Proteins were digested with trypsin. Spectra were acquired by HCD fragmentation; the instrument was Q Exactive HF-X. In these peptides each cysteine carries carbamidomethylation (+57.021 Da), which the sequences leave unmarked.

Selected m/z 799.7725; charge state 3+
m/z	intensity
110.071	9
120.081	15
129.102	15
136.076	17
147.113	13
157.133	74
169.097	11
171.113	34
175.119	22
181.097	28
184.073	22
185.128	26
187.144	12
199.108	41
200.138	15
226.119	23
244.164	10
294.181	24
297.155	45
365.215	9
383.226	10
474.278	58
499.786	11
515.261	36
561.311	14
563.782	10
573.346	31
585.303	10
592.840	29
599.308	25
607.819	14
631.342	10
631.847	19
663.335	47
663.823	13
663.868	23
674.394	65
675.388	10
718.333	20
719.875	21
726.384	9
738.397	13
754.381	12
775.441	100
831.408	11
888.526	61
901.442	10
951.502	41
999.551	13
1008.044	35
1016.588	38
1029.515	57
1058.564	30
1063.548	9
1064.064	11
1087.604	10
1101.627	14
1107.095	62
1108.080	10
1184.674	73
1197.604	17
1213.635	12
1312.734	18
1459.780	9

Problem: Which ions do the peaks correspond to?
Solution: 175.119 y1+ +R; 474.278 y3+ +GK[+114.0429]; 573.346 y4+ +V; 674.394 y5+ +T; 775.441 y6+ +T; 888.526 y7+ +L; 1016.588 y8+ +Q; 1184.674 y10+ +PA; 592.840 y10++; 1312.734 y11+ +Q; 951.502 y16++; 1008.044 y17++ +L; 1058.564 y18++ +T; 1107.095 y19++ +P; 738.397 y19+++; 185.128 b2+ +AL; 383.226 b4+ +PT; 1213.635 b11+; 999.551 y8-NH3+; 499.786 y8-H2O++; 365.215 b4-H2O+; 157.133 a2+; 169.097 int. PA; 171.113 int. LG; 181.097 int. PT-H2O; 199.108 int. PT; 226.119 int. QP; 297.155 int. QPA; 110.071 Imm-H; 120.081 Imm-F

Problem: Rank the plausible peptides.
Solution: ALPTLGFTHFQPAQLTTVGK[+114.0429]R (confidence 99%)